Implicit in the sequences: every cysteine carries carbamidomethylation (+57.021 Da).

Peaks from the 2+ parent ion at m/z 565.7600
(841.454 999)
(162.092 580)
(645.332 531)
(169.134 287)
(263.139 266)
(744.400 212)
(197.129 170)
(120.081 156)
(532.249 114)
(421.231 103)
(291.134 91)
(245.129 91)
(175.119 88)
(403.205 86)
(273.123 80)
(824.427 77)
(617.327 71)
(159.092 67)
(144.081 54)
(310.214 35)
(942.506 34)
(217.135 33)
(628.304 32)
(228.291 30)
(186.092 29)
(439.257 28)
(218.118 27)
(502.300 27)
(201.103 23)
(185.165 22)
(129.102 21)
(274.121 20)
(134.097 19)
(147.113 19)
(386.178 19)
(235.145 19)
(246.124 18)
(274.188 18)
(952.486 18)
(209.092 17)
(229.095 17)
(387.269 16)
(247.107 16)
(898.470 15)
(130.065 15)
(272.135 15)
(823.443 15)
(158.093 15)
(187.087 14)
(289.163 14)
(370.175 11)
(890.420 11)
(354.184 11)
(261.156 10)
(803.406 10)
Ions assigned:
- 175.119: y1
- 274.188: y2
- 387.269: y3
- 502.300: y4
- 617.327: y5
- 803.406: y6
- 158.093: y1-NH3
- 159.092: W immonium
Plausible peptides:
  (pyro)-QESWDDLVR (90%)
Modified residues: cyclisation to pyroglutamate on the N-terminus; Molecular formula: C49H71N13O18; Monoisotopic mass: 1129.5040 Da; Error: +1.3 ppm; Explained intensity: 6%; Cleavages seen: 6 of 8; Protein match: Clathrin heavy chain (100233163, B7XFU6); Protein positions: 1153-1161; Species: Bombyx mori; Order taken from the database: Q1-S3

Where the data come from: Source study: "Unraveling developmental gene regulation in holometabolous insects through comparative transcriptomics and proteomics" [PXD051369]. This sample is of Bombyx mori origin. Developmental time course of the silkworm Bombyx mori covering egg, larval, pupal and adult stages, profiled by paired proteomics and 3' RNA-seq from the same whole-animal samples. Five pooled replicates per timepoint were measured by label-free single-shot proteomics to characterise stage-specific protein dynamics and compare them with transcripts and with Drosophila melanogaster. Experimental condition: material: whole animal; time: egg, freshly laid (white); stage: egg. Enzyme: trypsin. The mass spectrometer used was Orbitrap Exploris 480, with HCD as the fragmentation method.